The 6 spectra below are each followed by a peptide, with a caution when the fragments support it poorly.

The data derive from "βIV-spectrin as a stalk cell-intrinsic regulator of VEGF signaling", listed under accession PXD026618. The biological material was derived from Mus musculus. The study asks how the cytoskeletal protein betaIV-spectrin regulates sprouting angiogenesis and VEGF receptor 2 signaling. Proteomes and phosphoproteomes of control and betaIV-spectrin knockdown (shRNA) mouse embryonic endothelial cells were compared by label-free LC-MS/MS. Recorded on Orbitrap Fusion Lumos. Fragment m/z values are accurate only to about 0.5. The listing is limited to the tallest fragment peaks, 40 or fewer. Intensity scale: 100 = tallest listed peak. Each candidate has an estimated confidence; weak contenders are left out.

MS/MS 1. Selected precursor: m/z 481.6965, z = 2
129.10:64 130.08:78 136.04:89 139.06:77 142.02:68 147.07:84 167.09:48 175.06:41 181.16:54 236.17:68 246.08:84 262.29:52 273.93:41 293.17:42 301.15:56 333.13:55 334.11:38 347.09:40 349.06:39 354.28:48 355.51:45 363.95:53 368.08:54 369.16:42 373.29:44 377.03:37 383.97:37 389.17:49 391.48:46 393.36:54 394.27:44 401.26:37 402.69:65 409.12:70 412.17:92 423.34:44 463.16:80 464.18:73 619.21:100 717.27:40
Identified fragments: 147.07 -> y1 +K, 463.16 -> b4, 129.10 -> y1-H2O, 301.15 -> y3-H3PO4
Peptide candidates:
1. EDFATAT[+79.9663]K (prob. 0.60)
2. EDFAT[+79.9663]ATK (prob. 0.35)

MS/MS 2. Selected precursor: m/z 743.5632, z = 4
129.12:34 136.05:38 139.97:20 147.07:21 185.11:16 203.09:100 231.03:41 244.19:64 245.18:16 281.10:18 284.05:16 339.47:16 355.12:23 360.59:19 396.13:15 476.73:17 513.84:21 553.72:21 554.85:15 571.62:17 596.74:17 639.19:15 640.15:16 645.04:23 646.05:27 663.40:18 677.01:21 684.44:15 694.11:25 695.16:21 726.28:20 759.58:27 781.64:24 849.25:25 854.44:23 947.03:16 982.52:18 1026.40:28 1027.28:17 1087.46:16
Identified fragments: -
Peptide candidates: none found

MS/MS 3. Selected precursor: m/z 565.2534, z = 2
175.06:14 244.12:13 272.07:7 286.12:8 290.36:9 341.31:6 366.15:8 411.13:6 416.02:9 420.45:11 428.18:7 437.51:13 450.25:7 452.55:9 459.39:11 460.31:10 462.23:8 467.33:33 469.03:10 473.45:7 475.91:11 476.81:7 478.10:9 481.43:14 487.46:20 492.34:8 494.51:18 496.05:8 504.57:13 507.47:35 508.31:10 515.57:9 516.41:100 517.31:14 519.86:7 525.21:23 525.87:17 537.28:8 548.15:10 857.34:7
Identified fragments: 175.06 -> y1 +R, 416.02 -> y3 +LQ, 487.46 -> y8++, 272.07 -> b2 +RD, 286.12 -> y2-NH3, 341.31 -> b3-H2O, 857.34 -> b8-H3PO4, 244.12 -> a2, 516.41 -> precursor-H3PO4++
Peptide candidates:
1. RDSTSS[+79.9663]LQR (prob. 0.40)
2. RDSTS[+79.9663]SLQR (prob. 0.35)
3. RDS[+79.9663]TSSLQR (prob. 0.20)
4. RDST[+79.9663]SSLQR (prob. 0.05)
From protein: Inactive rhomboid protein 1 (Rhbdf1, Q6PIX5)

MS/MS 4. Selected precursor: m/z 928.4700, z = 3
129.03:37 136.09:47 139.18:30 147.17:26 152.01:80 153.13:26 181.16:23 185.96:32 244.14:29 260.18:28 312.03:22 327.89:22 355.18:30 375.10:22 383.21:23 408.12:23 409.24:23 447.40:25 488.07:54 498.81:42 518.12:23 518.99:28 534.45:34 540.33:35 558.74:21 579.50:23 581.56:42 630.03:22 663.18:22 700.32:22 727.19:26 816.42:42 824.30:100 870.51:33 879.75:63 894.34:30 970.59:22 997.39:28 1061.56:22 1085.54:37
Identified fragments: -
Peptide candidates: unassigned

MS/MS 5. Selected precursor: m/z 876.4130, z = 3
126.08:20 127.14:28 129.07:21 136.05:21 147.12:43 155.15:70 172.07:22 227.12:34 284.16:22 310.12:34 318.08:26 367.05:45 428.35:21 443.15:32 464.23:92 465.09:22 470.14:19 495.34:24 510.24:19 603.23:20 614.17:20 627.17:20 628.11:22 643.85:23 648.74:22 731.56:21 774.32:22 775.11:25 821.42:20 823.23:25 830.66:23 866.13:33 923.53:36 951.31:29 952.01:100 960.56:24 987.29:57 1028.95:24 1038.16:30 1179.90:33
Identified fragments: -
Peptide candidates: no confident match

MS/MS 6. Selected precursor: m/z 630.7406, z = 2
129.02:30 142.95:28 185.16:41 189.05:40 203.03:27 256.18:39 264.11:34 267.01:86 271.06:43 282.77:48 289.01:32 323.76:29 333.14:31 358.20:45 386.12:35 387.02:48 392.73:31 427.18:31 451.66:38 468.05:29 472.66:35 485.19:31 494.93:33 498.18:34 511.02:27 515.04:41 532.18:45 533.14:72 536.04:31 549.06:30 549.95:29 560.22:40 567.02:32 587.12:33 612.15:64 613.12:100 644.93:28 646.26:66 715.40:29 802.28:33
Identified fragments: -
Peptide candidates: no confident match